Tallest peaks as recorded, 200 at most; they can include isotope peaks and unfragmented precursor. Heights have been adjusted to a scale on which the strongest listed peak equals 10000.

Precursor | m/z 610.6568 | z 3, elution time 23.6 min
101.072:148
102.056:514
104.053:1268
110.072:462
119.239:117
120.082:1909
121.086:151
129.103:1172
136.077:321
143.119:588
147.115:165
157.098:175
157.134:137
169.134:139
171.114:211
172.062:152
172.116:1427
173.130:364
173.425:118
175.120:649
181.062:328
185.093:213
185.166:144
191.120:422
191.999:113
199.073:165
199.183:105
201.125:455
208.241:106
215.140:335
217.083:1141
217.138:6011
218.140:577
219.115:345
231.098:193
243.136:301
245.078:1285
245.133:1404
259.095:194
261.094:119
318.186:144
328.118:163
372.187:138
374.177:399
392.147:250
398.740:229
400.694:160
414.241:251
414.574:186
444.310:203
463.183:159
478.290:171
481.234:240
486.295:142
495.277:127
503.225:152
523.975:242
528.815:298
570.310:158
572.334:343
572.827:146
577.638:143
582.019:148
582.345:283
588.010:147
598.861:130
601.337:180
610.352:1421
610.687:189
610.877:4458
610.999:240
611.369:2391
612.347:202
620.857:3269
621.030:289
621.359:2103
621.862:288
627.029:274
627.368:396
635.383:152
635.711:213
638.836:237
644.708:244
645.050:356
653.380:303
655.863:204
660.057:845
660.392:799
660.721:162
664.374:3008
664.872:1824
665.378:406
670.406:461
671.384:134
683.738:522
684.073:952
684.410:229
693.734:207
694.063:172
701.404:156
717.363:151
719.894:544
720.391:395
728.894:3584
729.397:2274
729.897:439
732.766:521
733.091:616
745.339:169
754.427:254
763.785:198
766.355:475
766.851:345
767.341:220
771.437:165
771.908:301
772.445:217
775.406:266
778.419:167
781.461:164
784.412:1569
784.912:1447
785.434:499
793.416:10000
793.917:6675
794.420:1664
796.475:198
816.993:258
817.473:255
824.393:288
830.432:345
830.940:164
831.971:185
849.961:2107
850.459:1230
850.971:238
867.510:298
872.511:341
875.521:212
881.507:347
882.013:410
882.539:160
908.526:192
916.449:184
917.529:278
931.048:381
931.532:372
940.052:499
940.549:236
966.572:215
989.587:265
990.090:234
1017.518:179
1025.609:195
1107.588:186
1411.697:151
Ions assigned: y14++ 793.416, y14++ M+1 793.917, a2+ 217.138, y13++ 728.894, y11++ 620.857, y12++ 664.374, y13++ M+1 729.397, y15++ 849.961, y11++ M+1 621.359, y12++ M+1 664.872, y14++ M+2 794.420, y14-H2O++ 784.412, y14-H2O++ M+1 784.912, b2+ 245.133, imm M 104.053, y15++ M+1 850.459, internal-ES 217.083, y1+ 175.120, a2+ M+1 218.140, y13-H2O++ 719.894, imm E 102.056, y5+ 670.406, y13++ M+2 729.897, y12++ M+2 665.378, b3+ 374.177, y13-H2O++ M+1 720.391, y10++ 572.334, internal-LT 215.140, y5-NH3+ 653.380, internal-IE 243.136, y7-NH3+ 867.510, y9++ 528.815, y11++ M+2 621.862, y6-NH3+ 754.427, internal-SP 185.093, y12-NH3++ 655.863, y3+ 444.310, y11-NH3++ 612.347, internal-EE 259.095, internal-EE-CO 231.098, internal-SP-CO 157.098, y8++ 478.290, internal-ES-H2O 199.073, b4+ 503.225
Sequence: MIEESPSTALTPELRR, probability 99%
Chemical formula: C77H132N22O27S
Calculated mass: 1828.9353 Da
Mass error: +7.2 ppm
Intensity explained: 59%
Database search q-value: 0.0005
Protein: Biotin carboxylase (SAMN02745219_01776, A0A1M6GLE0)

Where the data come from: The sample comes from Desulfofundulus sp. TPOSR. The proteins were cleaved with trypsin. These are HCD spectra acquired on Orbitrap Exploris 480.